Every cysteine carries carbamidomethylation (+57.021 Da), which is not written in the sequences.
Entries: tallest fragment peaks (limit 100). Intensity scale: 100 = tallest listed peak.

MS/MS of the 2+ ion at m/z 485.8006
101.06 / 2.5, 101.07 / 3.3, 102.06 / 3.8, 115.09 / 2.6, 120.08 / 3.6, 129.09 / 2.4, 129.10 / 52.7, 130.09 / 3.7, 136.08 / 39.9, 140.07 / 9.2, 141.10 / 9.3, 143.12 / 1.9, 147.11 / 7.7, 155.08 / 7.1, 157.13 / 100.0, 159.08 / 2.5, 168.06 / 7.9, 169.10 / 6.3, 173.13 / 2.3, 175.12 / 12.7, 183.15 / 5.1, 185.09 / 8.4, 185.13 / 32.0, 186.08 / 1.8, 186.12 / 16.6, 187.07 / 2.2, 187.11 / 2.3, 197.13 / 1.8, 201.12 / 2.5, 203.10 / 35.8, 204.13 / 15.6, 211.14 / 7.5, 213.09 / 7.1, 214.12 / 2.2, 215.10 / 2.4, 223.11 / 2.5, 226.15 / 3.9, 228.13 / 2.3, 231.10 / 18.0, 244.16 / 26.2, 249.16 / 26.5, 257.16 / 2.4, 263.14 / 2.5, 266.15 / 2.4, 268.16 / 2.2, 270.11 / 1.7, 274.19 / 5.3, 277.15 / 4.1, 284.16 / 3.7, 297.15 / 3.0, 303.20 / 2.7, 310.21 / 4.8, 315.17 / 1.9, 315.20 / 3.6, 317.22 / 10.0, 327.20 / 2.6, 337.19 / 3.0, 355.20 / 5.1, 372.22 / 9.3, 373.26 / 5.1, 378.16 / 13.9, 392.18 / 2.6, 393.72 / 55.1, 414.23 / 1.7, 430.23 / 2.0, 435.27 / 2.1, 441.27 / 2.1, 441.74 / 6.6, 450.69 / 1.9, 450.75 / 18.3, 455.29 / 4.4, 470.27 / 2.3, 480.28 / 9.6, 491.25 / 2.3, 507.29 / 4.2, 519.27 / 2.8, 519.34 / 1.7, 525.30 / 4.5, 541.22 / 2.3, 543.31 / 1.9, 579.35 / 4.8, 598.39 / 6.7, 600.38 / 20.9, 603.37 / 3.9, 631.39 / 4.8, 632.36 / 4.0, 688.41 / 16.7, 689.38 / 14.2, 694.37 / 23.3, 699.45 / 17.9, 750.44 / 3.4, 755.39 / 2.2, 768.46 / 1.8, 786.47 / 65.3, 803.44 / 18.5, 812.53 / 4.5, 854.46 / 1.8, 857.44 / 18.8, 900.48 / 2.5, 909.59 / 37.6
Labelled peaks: y1 +K at 147.11; y2 +P at 244.16; y3 +A at 315.20; y4 +G at 372.22; y6 +LL at 598.39; y8 +ST at 786.47; b2 +AI at 185.13; y1-H2O at 129.10; y1-NH3 at 130.09; y2-H2O at 226.15; y8-H2O at 768.46; y9-H2O²⁺ at 441.27; b4-H2O at 355.20; a2 at 157.13
Assignment: AISTLLGAPK, 0.99
Modifications: none
Monoisotopic mass: 969.5859 Da
Precursor mass error: +0.8 ppm
Share of listed intensity explained: 32%
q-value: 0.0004
Protein's organism: Marchantia polymorpha
Observed mass: 969.587 Da
Apparently also in the isolation window: APDGPVFLR/2 at m/z 486.27, with b2 at 169.10; y1 at 175.12; y3 at 435.27; y5 at 631.39; y6 at 688.41; y7 at 803.44

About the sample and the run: The sample is from Marchantia polymorpha. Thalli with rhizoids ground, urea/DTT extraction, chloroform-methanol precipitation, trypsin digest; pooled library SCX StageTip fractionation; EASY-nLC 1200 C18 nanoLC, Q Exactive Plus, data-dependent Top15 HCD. Experimental condition: run type: fraction series; material: thallus with rhizoids; pooled conditions: Tak-1, Tak-2, Mpfer-1, Mpmri-1; extract: strong cation exchange fractionation; fraction: SCX fraction 6. The digestion used trypsin. Spectra were acquired by HCD fragmentation; the instrument was Q Exactive Plus.